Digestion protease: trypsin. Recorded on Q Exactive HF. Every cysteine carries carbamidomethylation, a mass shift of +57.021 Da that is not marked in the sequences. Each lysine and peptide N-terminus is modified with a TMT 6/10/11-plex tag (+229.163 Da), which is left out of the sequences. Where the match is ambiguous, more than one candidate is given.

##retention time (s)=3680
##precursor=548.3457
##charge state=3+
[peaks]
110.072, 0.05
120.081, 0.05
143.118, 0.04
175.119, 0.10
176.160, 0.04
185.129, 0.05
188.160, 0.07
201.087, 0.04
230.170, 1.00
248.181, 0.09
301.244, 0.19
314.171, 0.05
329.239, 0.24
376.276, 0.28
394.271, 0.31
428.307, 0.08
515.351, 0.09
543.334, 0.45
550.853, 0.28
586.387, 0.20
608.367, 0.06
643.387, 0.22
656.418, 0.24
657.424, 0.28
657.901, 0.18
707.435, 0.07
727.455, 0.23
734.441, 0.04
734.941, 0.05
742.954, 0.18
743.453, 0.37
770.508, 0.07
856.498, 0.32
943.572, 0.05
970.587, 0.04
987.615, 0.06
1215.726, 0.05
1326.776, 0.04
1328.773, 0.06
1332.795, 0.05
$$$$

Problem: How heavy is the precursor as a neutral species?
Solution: 1642.015 Da = 3 × (m/z − 1.00728).

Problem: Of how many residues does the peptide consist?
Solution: Its length is 11 residues.

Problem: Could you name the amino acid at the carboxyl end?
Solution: K, lysine.

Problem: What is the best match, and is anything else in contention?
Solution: {"VVDLAELAARK": 0.99}

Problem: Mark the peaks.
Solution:
* 185.13 = int(LA)
* 201.09 = int(AE)
* 230.17 = whole tag
* 301.24 = a1
* 314.17 = int(LAE)
* 329.24 = b1
* 376.28 = y1
* 394.27 = y5^2
* 428.31 = b2
* 515.35 = y2-17
* 543.33 = b3
* 550.85 = y8^2
* 586.39 = y3-17
* 608.37 = y9^2
* 656.42 = b4
* 657.42 = y4-17
* 657.90 = y10^2
* 727.46 = b5
* 770.51 = y5-17
* 856.50 = b6
* 970.59 = y7-17
* 987.62 = y7
* 1215.73 = y9

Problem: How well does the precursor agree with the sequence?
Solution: The theoretical value, m/z 548.3467, yields a relative error of -1.9 ppm.